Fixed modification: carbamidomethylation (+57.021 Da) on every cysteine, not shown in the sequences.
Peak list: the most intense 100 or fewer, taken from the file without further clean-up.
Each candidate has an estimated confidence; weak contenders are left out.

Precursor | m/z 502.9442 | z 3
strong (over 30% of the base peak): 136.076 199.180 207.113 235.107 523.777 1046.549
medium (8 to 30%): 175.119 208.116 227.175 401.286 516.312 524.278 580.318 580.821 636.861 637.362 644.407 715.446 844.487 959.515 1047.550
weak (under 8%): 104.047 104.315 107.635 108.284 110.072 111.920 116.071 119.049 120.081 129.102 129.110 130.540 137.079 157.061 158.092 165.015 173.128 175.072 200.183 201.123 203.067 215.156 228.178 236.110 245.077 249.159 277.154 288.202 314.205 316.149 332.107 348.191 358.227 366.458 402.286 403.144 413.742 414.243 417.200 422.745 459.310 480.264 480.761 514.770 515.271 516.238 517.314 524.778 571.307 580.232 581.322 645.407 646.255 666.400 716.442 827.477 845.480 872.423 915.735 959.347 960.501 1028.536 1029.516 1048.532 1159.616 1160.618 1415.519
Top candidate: AYLISDEAKDLLR (very strong, 99%)
Modifications: none
Chemical formula: C67H111N17O22
Intensity explained: 91%
Cleavages seen: 11 of 12
From protein: Acyl-CoA dehydrogenase, C-terminal domain protein (HMP0721_1528, E6MHP3)
Residues: 2-14
Stretches of unproven order: A1-Y2
Assigned peaks: 175.119 y1, 288.202 y2, 401.286 y3, 516.312 y4, 644.407 y5, 715.446 y6, 358.227 y6^2+, 844.487 y7, 422.745 y7^2+, 959.515 y8, 480.264 y8^2+, 1046.549 y9, 523.777 y9^2+, 580.318 y10^2+, 636.861 y11^2+, 235.107 b2, 348.191 b3, 158.092 y1-NH3, 413.742 y7-H2O^2+, 1028.536 y9-H2O, 1029.516 y9-NH3, 514.770 y9-H2O^2+, 571.307 y10-H2O^2+, 207.113 a2, 173.128 int IS-CO, 175.072 int SD-CO, 199.180 int LI-CO, 201.123 int IS, 203.067 int SD, 227.175 int LI, 245.077 int DE, 249.159 int YL-CO, 277.154 int YL, 314.205 int LIS, 316.149 int ISD, 332.107 int SDE, 403.144 int SDEA, 136.076 immonium Y, 137.079 immonium Y isotope, 200.183 int LI-CO isotope, 208.116 a2 isotope, 228.178 int LI isotope, 236.110 b2 isotope, 402.286 y3 isotope, 414.243 y7-H2O^2+ isotope, 480.761 y8^2+ isotope, 515.271 y9-H2O^2+ isotope, 517.314 y4 isotope, 524.278 y9^2+ isotope, 524.778 y9^2+ 2nd isotope, 580.821 y10^2+ isotope, 581.322 y10^2+ 2nd isotope, 637.362 y11^2+ isotope, 645.407 y5 isotope, 1047.550 y9 isotope

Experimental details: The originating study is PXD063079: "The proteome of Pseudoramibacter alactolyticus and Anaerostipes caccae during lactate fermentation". Species in the dataset: Anaerostipes caccae and Pseudoramibacter alactolyticus. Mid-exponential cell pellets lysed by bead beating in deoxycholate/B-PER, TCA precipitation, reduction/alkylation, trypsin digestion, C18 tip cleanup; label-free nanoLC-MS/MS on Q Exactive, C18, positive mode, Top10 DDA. Recorded for this sample: material: cells; time: mid-exponential phase. For digestion, trypsin was used. Fragmentation by HCD; spectra measured on Q Exactive.